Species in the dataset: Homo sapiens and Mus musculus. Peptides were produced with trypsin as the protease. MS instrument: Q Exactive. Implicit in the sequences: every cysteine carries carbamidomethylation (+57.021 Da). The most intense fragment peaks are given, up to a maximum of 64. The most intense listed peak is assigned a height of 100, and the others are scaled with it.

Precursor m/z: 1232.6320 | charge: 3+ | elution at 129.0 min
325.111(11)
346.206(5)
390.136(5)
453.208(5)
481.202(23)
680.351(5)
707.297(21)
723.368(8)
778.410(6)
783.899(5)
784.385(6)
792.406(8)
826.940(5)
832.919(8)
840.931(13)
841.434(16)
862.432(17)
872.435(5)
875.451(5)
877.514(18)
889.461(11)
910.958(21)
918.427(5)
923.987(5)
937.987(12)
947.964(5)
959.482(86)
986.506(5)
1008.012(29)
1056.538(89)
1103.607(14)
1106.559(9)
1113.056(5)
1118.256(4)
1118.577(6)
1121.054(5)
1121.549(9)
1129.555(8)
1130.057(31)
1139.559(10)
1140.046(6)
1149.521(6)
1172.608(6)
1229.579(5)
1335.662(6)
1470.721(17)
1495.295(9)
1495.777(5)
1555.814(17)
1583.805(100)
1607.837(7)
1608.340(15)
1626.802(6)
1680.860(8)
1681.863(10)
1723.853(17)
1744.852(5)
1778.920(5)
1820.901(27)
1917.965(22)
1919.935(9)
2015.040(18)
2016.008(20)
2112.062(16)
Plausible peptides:
1) (+43.01)-ATEHPEPPKAELQLPPPPPPGHYGAWAAQELQAK: tentative, 40%
2) other: tentative, 60%
Measured neutral mass: 3694.874 Da
Peak annotations: [(346.206, "y3"), (783.899, "b14-H2O^2"), (784.385, "b14-NH3^2"), (832.919, "b15-NH3^2"), (841.434, "b15^2"), (862.432, "y16^2"), (910.958, "y17^2"), (959.482, "y18^2"), (1008.012, "y19^2"), (1056.538, "y20^2"), (1172.608, "y11"), (1335.662, "y12"), (1607.837, "y30^2"), (1608.340, "y30^2 M+1"), (1626.802, "y15"), (1681.863, "b15"), (1723.853, "y16"), (1778.920, "b16"), (1820.901, "y17"), (1917.965, "y18"), (2015.040, "y19"), (2112.062, "y20")]